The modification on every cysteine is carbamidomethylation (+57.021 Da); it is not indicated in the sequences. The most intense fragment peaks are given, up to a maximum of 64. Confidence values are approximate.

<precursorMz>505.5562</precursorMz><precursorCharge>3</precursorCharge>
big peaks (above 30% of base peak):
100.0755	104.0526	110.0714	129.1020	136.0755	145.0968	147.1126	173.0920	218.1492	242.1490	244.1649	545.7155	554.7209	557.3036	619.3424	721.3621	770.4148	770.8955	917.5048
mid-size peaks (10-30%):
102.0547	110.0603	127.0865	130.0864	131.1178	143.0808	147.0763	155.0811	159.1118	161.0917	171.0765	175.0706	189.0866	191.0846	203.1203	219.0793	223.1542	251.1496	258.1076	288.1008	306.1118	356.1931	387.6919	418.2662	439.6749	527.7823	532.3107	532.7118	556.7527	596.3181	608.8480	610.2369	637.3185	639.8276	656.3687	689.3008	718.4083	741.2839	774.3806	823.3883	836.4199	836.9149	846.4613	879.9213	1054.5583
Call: HLDDEMHETYPK [very high, 99%]
Modifications: none | Precursor mass error: -2.6 ppm | Bond coverage: 7 of 11 | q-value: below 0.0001 | Order not fixed by the main ion series: D3-M6, E8-T9
Labelled peaks: immonium E 102.0547, immonium M 104.0526, immonium H 110.0714, y1-H2O 129.1020, y1-NH3 130.0864, immonium Y 136.0755, y1 147.1126, a2 223.1542, y2 244.1649, b2 251.1496, y6^2+ 387.6919, b7^2+ 439.6749, b9-H2O^2+ 545.7155, b9^2+ 554.7209, y5 637.3185, y11^2+ 689.3008, b6 741.2839, y6 774.3806
Likely co-fragmented peptide: ATSSMVYSHHAQVSNSIAK (4+), giving b2 173.0920, y2 218.1492, y4 418.2662, y5 532.3107, y6 619.3424, y7 718.4083, y8 846.4613, y9 917.5048, y10 1054.5583

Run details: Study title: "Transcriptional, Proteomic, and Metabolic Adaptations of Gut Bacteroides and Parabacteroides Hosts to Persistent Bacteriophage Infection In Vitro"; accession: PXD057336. The study asks how gut Bacteroides and Parabacteroides hosts adapt to persistent phage infection (crAss-like and other phages), allowing phage and host to coexist. Four phage-host pairs were serially co-cultured with phage, or without phage as controls, for 5 days in FAB medium, with 4 biological replicates each. Cell pellets and culture supernatants were collected at mid-log phase on day 5 for proteomics. Digestion was done with trypsin. The spectra come from Orbitrap Exploris 480, and fragmentation was by HCD.